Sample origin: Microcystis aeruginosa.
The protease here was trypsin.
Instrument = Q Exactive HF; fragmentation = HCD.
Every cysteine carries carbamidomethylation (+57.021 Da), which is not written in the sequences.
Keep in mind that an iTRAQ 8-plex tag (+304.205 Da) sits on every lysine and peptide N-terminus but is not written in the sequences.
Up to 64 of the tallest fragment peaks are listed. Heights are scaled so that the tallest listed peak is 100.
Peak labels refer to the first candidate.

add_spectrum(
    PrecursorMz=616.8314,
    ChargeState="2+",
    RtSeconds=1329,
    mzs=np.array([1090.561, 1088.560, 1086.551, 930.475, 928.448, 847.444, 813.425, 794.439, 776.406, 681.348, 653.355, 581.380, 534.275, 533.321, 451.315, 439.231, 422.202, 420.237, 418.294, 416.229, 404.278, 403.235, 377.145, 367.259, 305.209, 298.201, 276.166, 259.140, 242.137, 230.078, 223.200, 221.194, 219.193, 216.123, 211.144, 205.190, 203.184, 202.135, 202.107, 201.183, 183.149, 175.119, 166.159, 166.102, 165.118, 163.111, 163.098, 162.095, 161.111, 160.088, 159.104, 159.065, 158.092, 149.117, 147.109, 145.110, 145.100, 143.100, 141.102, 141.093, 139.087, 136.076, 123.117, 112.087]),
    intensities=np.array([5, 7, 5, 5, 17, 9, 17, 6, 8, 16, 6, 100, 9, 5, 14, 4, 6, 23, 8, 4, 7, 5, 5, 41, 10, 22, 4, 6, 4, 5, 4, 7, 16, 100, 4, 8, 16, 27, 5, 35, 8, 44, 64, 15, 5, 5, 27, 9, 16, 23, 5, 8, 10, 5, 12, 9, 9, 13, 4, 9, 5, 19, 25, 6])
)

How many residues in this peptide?
Length: 7 residues.

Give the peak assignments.
175.119: y1
276.166: y2
439.231: y3
813.425: y6
420.237: b1
534.275: b2
681.348: b3
794.439: b4
158.092: y1-NH3
259.140: y2-NH3
422.202: y3-NH3
653.355: a3
112.087: imm. R-NH3
136.076: imm. Y

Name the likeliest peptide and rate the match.
1. DNFIYTR | 99%

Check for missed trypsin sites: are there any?
Count: 0.

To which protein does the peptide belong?
FAD-dependent oxidoreductase (MAE_38540, B0JPV2), residues 374 to 380.